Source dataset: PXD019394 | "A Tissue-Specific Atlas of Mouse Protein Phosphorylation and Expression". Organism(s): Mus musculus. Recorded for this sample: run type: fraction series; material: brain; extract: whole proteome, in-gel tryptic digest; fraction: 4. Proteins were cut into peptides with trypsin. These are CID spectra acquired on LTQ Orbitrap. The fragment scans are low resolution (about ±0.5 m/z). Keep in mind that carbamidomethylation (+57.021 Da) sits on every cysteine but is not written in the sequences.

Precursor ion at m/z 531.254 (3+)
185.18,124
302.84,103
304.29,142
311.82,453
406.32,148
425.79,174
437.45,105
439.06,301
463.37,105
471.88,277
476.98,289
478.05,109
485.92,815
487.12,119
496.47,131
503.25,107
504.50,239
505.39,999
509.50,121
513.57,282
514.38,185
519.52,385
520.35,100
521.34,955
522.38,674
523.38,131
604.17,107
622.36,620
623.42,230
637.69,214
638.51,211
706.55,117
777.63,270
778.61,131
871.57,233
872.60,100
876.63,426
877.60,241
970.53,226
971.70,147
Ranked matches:
1. WIHFGTEVTN(+0.98)SSGR (0.98)
Elemental formula: C70H102N20O23
Bonds covered: 6 of 13
Observed mass: 1590.740 Da
Fragment matches:
ion	m/z
y6++	311.82
y4+	406.32
y8++	425.79
b3+	437.45
b8++	485.92
y5-H2O+	503.25
y5+	521.34
y6+	622.36
b7+	871.57
b7+ isotope	872.60
b8+	970.53
b8+ isotope	971.70